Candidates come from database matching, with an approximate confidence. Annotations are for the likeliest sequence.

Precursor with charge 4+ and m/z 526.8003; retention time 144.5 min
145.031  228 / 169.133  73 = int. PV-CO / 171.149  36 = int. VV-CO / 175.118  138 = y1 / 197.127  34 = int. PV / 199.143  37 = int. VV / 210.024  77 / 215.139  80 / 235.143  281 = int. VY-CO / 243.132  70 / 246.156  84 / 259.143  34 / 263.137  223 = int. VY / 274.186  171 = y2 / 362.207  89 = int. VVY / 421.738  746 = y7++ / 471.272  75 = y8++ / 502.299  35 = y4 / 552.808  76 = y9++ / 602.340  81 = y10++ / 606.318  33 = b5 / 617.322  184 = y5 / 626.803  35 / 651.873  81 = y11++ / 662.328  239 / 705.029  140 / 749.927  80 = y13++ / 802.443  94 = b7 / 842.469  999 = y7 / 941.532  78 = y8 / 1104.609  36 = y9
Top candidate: YNSKLPVVVYVPKDVEVR
Confidence: 99%
Modifications: none; Precursor mass error: -0.3 ppm; Matched intensity: 79%; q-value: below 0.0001; Protein: Ecotin (eco, Q88IC7); Protein positions: 126-143; Taxon: Pseudomonas putida; Neutral mass: 2103.172 Da

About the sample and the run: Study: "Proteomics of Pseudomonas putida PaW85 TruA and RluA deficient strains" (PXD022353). Species of origin: Pseudomonas putida KT2440. Sample conditions: strain: PaW85 (KT2440 isogenic); material: whole cells; genotype: wild type; medium: M9 glucose + casamino acids; time: mid-log phase. For digestion, trypsin was used. The instrument was LTQ Orbitrap XL.